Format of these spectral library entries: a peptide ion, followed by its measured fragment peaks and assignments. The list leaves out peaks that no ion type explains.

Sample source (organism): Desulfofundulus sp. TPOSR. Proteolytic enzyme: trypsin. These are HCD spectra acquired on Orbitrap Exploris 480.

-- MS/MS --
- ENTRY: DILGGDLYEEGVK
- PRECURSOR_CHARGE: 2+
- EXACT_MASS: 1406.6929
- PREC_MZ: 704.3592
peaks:
(129.103 0.133) y1-H2O
(136.076 0.217) Y immonium
(147.114 0.053) y1
(171.114 0.059) internal LG
(201.125 1.000) a2
(229.120 0.506) b2
(303.208 0.072) y3
(342.205 0.054) b3
(343.164 0.097) internal LGGD
(432.247 0.121) y4
(561.295 0.123) y5
(590.302 0.031) y11²⁺
(724.357 0.244) y6
(837.440 0.160) y7
(952.473 0.097) y8
(1009.489 0.240) y9
(1066.512 0.928) y10
(1179.596 0.442) y11
Reliability: 0.99

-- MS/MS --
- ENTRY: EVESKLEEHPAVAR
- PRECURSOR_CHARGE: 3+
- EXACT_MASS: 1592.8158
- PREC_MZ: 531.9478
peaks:
(102.056 0.128) a1
(110.072 0.434) H immonium
(175.120 0.249) y1
(201.124 0.462) a2
(211.109 0.111) b2-H2O
(229.120 0.153) b2
(257.161 0.372) y5²⁺
(416.266 0.179) y4
(472.735 0.179) b8²⁺
(511.278 0.200) y9²⁺
(513.318 1.000) y5
(525.946 0.610) precursor-H2O³⁺
(575.325 0.177) y10²⁺
(618.843 0.266) y11²⁺
(650.371 0.130) y6
(669.359 0.099) b6-NH3
(674.355 0.137) y12-H2O²⁺
(683.363 0.312) y12²⁺
(908.455 0.192) y8
(926.446 0.096) b8-H2O
Reliability: 0.99

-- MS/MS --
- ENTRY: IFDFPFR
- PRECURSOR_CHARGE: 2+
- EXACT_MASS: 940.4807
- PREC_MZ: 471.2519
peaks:
(112.087 0.026) R-NH3 immonium
(120.081 0.549) F immonium
(175.119 0.128) y1
(233.166 0.527) a2
(261.161 0.105) b2
(263.104 0.058) internal FD
(376.189 0.084) b3
(402.214 0.166) y3-NH3
(419.241 0.290) y3
(566.311 1.000) y4
(681.338 0.991) y5
(828.407 0.689) y6
Reliability: 0.99